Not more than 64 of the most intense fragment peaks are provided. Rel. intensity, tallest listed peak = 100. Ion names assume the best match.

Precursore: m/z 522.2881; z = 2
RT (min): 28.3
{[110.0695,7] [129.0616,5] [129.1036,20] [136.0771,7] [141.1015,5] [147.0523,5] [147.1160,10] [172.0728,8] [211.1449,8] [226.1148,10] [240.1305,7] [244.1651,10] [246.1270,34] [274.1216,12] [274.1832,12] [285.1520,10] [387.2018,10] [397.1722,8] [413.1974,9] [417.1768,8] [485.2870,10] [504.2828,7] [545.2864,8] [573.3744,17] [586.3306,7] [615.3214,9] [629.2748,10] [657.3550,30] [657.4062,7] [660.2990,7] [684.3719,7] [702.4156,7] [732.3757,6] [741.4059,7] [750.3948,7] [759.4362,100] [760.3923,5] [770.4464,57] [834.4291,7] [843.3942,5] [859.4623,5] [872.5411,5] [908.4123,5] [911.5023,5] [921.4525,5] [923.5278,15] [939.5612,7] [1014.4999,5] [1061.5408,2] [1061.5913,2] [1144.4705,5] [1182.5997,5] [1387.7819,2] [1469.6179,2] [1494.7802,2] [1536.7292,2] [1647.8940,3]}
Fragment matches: 485.2870 -> y5, 586.3306 -> y6, 657.3550 -> y7, 770.4464 -> y8, 274.1216 -> b2, 387.2018 -> b3, 285.1520 -> y6-NH3++, 246.1270 -> a2
Top candidate: C[+57.0215]LIATGGVPR (prob. 0.90)
Chemical formula: C44H78N14O13S | Theoretical neutral mass: 1042.5593 Da | Error: +2.2 ppm | Matched intensity: 28%

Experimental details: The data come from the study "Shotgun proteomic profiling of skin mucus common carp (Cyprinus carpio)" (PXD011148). Organism: Cyprinus carpio. Conditions of this sample: material: skin mucus; treatment: Ichthyophthirius multifiliis exposure by cohabitation; time: 9 days post-exposure; group: exposed 9 days. Proteins were proteolysed with trypsin. The data come from TripleTOF 5600.